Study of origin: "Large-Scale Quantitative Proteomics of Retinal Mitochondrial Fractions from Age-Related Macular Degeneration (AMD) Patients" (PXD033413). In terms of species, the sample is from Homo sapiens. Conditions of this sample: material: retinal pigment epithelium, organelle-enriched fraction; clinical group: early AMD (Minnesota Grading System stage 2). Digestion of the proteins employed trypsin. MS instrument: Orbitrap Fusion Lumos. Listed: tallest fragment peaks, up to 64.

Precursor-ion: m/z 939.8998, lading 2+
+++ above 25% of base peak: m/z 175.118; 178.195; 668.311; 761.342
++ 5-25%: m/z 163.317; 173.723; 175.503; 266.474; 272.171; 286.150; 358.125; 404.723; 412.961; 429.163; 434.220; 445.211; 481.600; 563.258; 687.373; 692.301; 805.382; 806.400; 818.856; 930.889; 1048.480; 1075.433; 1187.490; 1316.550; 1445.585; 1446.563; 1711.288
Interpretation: [Acetyl]-AEDADMRNELEEMQR
Match confidence: 99%
Modified residues: acetylation on the N-terminus
Elemental formula: C73H119N23O31S2
Precursor mass error: -1.8 ppm
Intensity explained: 71%
Bonds covered: 10 of 14
Taxon: Homo sapiens
Observed mass: 1877.785 Da
Order not shown by the fragments: A1-E2, M6-R7, N8-E9, M13-Q14
Annotated peaks:
m/z 175.118: y1
m/z 286.150: y2-NH3
m/z 358.125: b3
m/z 429.163: b4
m/z 434.220: y3
m/z 563.258: y4
m/z 668.311: y10 2+
m/z 692.301: y5
m/z 761.342: y12 2+
m/z 805.382: y6
m/z 818.856: y13 2+
m/z 930.889: precursor-H2O 2+
m/z 1048.480: y8
m/z 1187.490: b10
m/z 1316.550: b11
m/z 1445.585: b12